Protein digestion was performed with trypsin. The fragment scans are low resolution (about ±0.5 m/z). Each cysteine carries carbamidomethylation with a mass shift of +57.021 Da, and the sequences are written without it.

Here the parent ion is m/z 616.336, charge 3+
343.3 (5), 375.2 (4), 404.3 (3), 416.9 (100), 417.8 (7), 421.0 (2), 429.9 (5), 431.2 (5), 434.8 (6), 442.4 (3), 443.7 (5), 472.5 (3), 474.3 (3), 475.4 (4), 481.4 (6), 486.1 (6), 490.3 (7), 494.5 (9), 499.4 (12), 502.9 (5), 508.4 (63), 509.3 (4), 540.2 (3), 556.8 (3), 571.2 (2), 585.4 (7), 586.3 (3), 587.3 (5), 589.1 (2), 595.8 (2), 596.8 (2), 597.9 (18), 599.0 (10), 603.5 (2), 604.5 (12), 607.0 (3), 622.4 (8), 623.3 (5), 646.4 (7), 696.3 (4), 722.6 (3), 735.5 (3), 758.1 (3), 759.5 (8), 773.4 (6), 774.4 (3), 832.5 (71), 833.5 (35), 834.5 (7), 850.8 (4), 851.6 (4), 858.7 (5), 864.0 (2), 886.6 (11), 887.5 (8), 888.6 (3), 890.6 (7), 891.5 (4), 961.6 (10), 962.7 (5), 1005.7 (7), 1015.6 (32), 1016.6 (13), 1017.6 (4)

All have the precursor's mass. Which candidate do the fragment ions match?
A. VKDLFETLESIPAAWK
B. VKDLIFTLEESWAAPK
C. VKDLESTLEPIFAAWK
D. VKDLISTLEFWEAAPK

VKDLESTLEPIFAAWK, labeled C. How many b and y ions match? 11 for A, 3 for B, 20 for C and 4 for D.

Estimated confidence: 99%
Assignments:
  343.3 b3
  404.3 y3
  416.9 y7++
  475.4 y4
  481.4 y8++
  499.4 b9-H2O++
  508.4 b9++
  556.8 b10++
  585.4 b5
  586.3 b5 13C
  604.5 b11-H2O++
  622.4 y5
  735.5 y6
  773.4 b7
  774.4 b7 13C
  832.5 y7
  833.5 y7 13C
  886.6 b8
  887.5 b8 13C
  961.6 y8
  962.7 y8 13C
  1015.6 b9
  1016.6 b9 13C